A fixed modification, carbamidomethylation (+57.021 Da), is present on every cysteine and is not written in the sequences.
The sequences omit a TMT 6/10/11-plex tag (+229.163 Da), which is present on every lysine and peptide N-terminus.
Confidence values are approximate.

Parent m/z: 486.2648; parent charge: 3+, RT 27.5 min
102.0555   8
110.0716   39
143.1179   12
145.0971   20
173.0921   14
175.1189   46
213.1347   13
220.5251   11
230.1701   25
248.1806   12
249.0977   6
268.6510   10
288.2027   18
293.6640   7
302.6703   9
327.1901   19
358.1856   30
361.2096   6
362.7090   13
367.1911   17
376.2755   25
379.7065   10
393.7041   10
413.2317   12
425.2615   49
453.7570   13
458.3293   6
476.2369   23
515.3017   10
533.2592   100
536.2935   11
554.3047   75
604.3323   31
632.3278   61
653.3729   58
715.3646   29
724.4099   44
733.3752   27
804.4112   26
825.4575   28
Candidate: MDGVTAVEHIR
Certainty: confident
Molecular formula: C59[13C]4H106N17[15N]O19S | Matched intensity: 83% | Bonds covered: 10 of 10 | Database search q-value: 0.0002 | Protein's organism: Oceanidesulfovibrio marinus | Residues the ladder does not order: none
Fragment matches: 175.1189 [y1] | 288.2027 [y2] | 425.2615 [y3] | 213.1347 [y3++] | 554.3047 [y4] | 653.3729 [y5] | 327.1901 [y5++] | 724.4099 [y6] | 362.7090 [y6++] | 825.4575 [y7] | 413.2317 [y7++] | 361.2096 [b1] | 476.2369 [b2] | 533.2592 [b3] | 632.3278 [b4] | 733.3752 [b5] | 804.4112 [b6] | 536.2935 [y4-H2O] | 268.6510 [y4-H2O++] | 453.7570 [y8-H2O++] | 715.3646 [b5-H2O] | 604.3323 [a4] | 145.0971 [TA-CO internal] | 173.0921 [TA internal] | 102.0555 [imm E] | 110.0716 [imm H] | 230.1701 [tag ion]

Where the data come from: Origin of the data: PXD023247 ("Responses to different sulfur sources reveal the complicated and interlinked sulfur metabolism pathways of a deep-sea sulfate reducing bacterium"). Sample source (organism): Oceanidesulfovibrio marinus. Sample conditions: run type: fraction series; strain: CS1; material: cells. Protein cleavage by trypsin. Mass spectrometer: Q Exactive Plus. Fragmentation method: HCD.